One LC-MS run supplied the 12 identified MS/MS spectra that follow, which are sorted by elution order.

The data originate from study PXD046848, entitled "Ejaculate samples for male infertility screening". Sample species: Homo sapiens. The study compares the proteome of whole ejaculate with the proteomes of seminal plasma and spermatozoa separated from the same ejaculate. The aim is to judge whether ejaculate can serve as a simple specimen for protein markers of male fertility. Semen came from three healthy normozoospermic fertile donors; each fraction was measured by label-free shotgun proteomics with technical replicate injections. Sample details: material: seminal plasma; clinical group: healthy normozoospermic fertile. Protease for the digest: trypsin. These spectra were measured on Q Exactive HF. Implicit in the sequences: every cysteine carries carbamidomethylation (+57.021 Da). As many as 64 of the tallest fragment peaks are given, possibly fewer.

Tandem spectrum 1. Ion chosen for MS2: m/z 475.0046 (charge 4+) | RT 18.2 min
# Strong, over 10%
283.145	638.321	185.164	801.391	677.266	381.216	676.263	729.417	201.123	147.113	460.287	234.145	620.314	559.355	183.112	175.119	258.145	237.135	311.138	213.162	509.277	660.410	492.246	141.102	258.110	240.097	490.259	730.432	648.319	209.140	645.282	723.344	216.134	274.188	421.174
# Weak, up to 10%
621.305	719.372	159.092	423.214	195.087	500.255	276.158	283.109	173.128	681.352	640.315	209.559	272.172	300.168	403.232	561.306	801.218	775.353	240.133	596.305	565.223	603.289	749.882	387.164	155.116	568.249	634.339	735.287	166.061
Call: LWVHGLSKEQASASGAQK (0.90)
Modified residues: none; Explained intensity: 13%; Backbone bonds with an ion: 10 of 17; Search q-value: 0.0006
Fragment assignments: y1 = 147.11, y4 = 403.23, y5 = 490.26, y6 = 561.31, y7 = 648.32, y8 = 719.37, y12(2+) = 596.31, y14(2+) = 681.35, y15(2+) = 749.88, y15(3+) = 500.26, b2 = 300.17, y2-17 = 258.15, a2 = 272.17, immonium W = 159.09

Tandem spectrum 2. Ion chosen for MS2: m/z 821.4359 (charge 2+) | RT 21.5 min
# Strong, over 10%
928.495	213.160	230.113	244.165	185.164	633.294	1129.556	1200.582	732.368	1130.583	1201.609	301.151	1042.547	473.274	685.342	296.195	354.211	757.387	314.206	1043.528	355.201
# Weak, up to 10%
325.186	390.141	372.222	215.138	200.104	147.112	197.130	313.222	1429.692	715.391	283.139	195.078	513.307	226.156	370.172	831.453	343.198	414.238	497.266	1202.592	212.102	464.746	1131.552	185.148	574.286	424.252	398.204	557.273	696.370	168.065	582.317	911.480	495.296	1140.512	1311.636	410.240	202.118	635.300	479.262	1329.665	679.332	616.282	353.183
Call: VLTQASNPVVCTQPK (0.99)
Modified residues: only the fixed ones; Explained intensity: 80%; Backbone bonds with an ion: 13 of 14; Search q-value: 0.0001
Fragment assignments: y1 = 147.11, y2 = 244.17, y3 = 372.22, y4 = 473.27, y5 = 633.29, y6 = 732.37, y7 = 831.45, y8 = 928.50, y8(2+) = 464.75, y9 = 1042.55, y10 = 1129.56, y11 = 1200.58, y13 = 1429.69, b2 = 213.16, b3 = 314.21, b5 = 513.31, y2-18 = 226.16, y3-18 = 354.21, y3-17 = 355.20, y5-17 = 616.28, y8-17 = 911.48, y12-17 = 1311.64, b3-18 = 296.20, b4-18 = 424.25, b5-18 = 495.30, b6-18 = 582.32, b7-18 = 696.37, a2 = 185.16, int PV = 197.13, int QA = 200.10, int TQ-28 = 202.12, int NP = 212.10, int LT = 215.14, int TQ = 230.11, int TQA-18 = 283.14, int TQA = 301.15, int LTQ-18 = 325.19, int LTQ = 343.20, int ASNP = 370.17, int CTQ = 390.14, int SNPV = 398.20, int NPVV = 410.24, int PVVCT = 557.27

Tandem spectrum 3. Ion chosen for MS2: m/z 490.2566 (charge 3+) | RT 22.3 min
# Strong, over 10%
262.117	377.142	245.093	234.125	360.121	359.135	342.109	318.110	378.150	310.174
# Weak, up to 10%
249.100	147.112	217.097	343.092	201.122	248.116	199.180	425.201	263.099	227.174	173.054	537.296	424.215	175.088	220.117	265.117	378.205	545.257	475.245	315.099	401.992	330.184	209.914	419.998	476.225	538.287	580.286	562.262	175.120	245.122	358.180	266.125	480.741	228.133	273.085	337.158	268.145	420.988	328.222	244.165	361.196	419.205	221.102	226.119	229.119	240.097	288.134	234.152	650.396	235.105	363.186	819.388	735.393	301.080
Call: [Gln->pyro-Glu]-QHLGGSQQLLNYK (0.90)
Modified residues: cyclisation to pyroglutamate on the N-terminus; Explained intensity: 10%; Backbone bonds with an ion: 8 of 12; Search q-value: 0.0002
Fragment assignments: y1 = 147.11, y2 = 310.17, y3 = 424.22, y4 = 537.30, y5 = 650.40, b2 = 249.10, b4 = 419.21, b5 = 476.23, b8 = 819.39, b11(2+) = 580.29, b6-18 = 545.26, b7-18(2+) = 337.16, a2 = 221.10

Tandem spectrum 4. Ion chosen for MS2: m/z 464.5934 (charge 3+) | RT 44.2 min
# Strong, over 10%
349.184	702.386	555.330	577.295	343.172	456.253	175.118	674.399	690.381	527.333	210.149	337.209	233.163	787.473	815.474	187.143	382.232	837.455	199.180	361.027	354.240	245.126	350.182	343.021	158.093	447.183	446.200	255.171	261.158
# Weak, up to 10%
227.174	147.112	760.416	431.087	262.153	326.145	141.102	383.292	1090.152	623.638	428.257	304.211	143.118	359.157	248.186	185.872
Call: RADLVFIIDSSR (0.99)
Modified residues: none; Explained intensity: 71%; Backbone bonds with an ion: 8 of 11; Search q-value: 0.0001
Fragment assignments: y1 = 175.12, y2 = 262.15, y3 = 349.18, y5 = 577.30, y6 = 690.38, y7 = 837.46, b3 = 343.17, b4 = 456.25, b5 = 555.33, b6 = 702.39, b7 = 815.47, y1-17 = 158.09, y2-17 = 245.13, y4-18 = 446.20, y4-17 = 447.18, b3-17 = 326.15, a5 = 527.33, a6 = 674.40, int II-28 = 199.18, int II = 227.17, int FI = 261.16

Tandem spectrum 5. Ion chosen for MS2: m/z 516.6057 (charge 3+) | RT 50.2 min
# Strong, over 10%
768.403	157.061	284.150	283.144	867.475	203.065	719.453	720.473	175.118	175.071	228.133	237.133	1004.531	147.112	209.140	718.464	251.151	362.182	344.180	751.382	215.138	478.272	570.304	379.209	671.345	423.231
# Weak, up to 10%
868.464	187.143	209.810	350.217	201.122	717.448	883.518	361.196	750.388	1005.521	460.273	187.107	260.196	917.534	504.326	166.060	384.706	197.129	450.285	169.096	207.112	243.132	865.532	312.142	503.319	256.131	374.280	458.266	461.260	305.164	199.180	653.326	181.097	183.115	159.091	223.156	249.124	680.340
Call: SDVQIHVPTFTFR as its M+1 isotope (0.90)
Modified residues: none; Explained intensity: 37%; Backbone bonds with an ion: 8 of 12
Fragment assignments: y1 = 175.12, y3 = 423.23, y4 = 570.30, y5 = 671.35, y6 = 768.40, y6(2+) = 384.71, y7 = 867.48, y8 = 1004.53, b2 = 203.07, b6 = 680.34, y2-17 = 305.16, y6-18 = 750.39, y6-17 = 751.38, a2 = 175.07, int IHV = 350.22, int QIH = 379.21

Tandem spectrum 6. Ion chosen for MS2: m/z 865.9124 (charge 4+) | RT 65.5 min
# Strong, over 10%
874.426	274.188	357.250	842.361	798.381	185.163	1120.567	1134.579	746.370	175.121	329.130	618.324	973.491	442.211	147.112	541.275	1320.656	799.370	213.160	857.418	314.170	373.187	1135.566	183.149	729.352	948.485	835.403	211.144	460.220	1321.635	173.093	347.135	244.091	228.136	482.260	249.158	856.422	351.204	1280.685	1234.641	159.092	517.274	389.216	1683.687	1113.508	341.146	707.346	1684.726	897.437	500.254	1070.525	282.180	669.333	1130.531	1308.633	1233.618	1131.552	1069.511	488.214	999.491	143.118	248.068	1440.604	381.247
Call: LVCSVPGEDGIETHFDELQDVFVQQTQDVR (0.90)
Modified residues: only the fixed ones; Explained intensity: 44%; Backbone bonds with an ion: 13 of 29; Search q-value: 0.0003
Fragment assignments: y1 = 175.12, y2 = 274.19, y3 = 389.22, y4 = 517.27, y5 = 618.32, y6 = 746.37, y7 = 874.43, y8 = 973.49, y9 = 1120.57, y21(3+) = 835.40, b2 = 213.16, b3 = 373.19, b4 = 460.22, y4-17 = 500.25, y6-17 = 729.35, y7-18 = 856.42, y7-17 = 857.42, b4-18 = 442.21, b5-18 = 541.28, a2 = 185.16, int QD = 244.09, int CS = 248.07, int VCS = 347.14

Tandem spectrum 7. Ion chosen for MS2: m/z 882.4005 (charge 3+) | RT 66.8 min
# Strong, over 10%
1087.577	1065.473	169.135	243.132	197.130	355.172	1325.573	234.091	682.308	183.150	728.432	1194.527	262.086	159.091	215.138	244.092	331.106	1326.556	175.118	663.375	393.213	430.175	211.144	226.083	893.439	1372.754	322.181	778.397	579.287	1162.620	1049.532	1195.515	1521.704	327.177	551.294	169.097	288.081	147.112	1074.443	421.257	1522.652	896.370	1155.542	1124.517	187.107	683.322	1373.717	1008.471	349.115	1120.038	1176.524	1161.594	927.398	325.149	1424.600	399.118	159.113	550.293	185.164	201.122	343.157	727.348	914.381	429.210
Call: YTFCPTGSPIPVMEGDDDIEVFR (0.99)
Modified residues: only the fixed ones; Explained intensity: 24%; Backbone bonds with an ion: 12 of 22; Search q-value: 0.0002
Fragment assignments: y1 = 175.12, y3 = 421.26, y4 = 550.29, y5 = 663.38, y6 = 778.40, y7 = 893.44, y8 = 1008.47, y9 = 1065.47, y10 = 1194.53, y11 = 1325.57, y13 = 1521.70, b8 = 914.38, b10 = 1124.52, y10-18 = 1176.52, b8-18 = 896.37, int GDD = 288.08

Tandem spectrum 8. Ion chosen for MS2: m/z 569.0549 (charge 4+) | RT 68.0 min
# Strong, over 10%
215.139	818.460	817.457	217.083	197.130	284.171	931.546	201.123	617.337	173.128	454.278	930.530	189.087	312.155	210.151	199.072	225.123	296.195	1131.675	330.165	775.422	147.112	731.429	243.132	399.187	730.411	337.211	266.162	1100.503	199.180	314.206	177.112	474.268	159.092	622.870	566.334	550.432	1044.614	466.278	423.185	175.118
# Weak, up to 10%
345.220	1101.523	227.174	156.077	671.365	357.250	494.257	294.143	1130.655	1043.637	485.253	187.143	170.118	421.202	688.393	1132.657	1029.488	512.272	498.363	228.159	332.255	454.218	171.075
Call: FVTHVSDWGALATISTLEAVR (0.90)
Modified residues: none; Explained intensity: 10%; Backbone bonds with an ion: 9 of 20; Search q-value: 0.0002
Fragment assignments: y1 = 175.12, y3 = 345.22, y4 = 474.27, y6 = 688.39, y7 = 775.42, y12(2+) = 622.87, b4 = 485.25, b4(2+) = 243.13, b6 = 671.37, b9 = 1029.49, b10 = 1100.50, immonium W = 159.09
Probably co-isolated: ELSELSLLSLYGIHK (3+), giving y1 = 147.11, y2 = 284.17, b3 = 330.17, y4 = 454.28, y5 = 617.34, y7 = 817.46, y10 = 1130.66

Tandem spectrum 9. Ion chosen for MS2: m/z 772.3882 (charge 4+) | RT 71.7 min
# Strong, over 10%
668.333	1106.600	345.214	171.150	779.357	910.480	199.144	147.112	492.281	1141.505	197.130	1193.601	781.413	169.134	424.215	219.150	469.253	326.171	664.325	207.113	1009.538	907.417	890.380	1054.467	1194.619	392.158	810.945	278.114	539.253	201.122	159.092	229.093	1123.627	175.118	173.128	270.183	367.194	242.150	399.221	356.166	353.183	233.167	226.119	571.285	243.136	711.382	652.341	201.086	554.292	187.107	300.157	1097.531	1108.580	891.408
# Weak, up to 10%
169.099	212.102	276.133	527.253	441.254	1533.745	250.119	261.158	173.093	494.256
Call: VVAELQAGTCFINNYNVSPVELPFGGYK (0.90)
Modified residues: only the fixed ones; Explained intensity: 39%; Backbone bonds with an ion: 13 of 27; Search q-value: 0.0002
Fragment assignments: y1 = 147.11, y3 = 367.19, y4 = 424.22, y5 = 571.29, y6 = 668.33, y7 = 781.41, y8 = 910.48, y9 = 1009.54, y10 = 1106.60, y11 = 1193.60, b2 = 199.14, b3 = 270.18, b4 = 399.22, a2 = 171.15, int GGY = 278.11, int PVE = 326.17

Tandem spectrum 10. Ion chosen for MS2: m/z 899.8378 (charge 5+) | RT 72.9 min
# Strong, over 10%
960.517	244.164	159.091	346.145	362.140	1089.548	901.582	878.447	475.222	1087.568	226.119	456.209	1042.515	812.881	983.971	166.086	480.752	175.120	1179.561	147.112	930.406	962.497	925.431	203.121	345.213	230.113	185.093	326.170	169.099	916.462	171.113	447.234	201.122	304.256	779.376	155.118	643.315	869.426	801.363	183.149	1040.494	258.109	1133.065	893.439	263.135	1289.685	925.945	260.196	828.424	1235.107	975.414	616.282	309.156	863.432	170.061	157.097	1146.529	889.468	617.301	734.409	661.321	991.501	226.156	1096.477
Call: SPIDTFPTDPIKESSWPQGFGQLTQLGMEQHYELGEYIR (0.90)
Modified residues: none; Explained intensity: 23%; Backbone bonds with an ion: 11 of 38; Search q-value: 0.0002
Fragment assignments: y1 = 175.12, y8 = 1042.52, y9 = 1179.56, y13(2+) = 812.88, y14(2+) = 869.43, y16(2+) = 983.97, y17(2+) = 1040.49, y19(2+) = 1133.07, y21(2+) = 1235.11, b2 = 185.09, b6 = 661.32, b6-18 = 643.32, a2 = 157.10, int PID = 326.17, immonium W = 159.09

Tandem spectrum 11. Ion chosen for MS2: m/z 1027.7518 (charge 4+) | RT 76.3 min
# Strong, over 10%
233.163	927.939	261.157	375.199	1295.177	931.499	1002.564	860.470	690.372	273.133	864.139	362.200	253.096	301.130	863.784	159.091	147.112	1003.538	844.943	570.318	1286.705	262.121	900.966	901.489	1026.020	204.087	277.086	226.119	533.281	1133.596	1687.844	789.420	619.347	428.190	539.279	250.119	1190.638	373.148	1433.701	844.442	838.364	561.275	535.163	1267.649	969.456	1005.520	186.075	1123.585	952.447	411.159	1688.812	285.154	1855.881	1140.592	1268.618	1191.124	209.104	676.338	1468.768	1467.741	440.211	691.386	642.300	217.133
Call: FINWM[Oxidation]EEEFNYPLDNVHLLGYSLGAHAAGIAGSLTNK (0.90)
Modified residues: oxidation on M5; Explained intensity: 52%; Backbone bonds with an ion: 15 of 36; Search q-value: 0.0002
Fragment assignments: y1 = 147.11, y3 = 362.20, y6 = 619.35, y7 = 690.37, y9 = 860.47, y10 = 931.50, y11 = 1002.56, y12(2+) = 570.32, y14 = 1267.65, y18 = 1687.84, y18(2+) = 844.44, y19(2+) = 900.97, y26(2+) = 1295.18, y26(3+) = 863.78, b2 = 261.16, b3 = 375.20, b4 = 561.28, y23-18(2+) = 1123.59, a2 = 233.16, a4 = 533.28, int PLDN = 440.21, int M[Oxidation]EEE = 535.16, int PLDNV = 539.28, int PLDNVH = 676.34, immonium W = 159.09, y18(2+)+i = 844.94

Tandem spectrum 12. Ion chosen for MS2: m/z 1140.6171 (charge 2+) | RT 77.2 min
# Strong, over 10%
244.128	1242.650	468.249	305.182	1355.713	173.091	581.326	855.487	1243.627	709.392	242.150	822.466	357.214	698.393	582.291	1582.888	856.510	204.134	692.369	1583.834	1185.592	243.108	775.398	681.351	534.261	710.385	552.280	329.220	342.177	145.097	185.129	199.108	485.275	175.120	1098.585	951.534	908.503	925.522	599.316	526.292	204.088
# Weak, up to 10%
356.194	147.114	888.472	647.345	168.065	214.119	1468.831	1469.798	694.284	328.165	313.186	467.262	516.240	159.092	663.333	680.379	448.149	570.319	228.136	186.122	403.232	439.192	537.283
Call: TAALQNVNILGSFELQLYTGK (0.99)
Modified residues: none; Explained intensity: 69%; Backbone bonds with an ion: 18 of 20; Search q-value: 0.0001
Fragment assignments: y1 = 147.11, y2 = 204.13, y3 = 305.18, y4 = 468.25, y5 = 581.33, y6 = 709.39, y7 = 822.47, y9 = 1098.59, y10 = 1185.59, y11 = 1242.65, y12 = 1355.71, y13 = 1468.83, b2 = 173.09, b3 = 244.13, b4 = 357.21, b5 = 485.28, b6 = 599.32, b7 = 698.39, b9 = 925.52, y2-18 = 186.12, y6-17 = 692.37, b5-18 = 467.26, b6-17 = 582.29, b7-18 = 680.38, b7-17 = 681.35, a2 = 145.10, a4 = 329.22, int AL = 185.13, int NV = 214.12, int NI = 228.14, int LQ = 242.15, int QN = 243.11, int ALQ = 313.19, int NVN = 328.17, int QNV = 342.18, int LQN = 356.19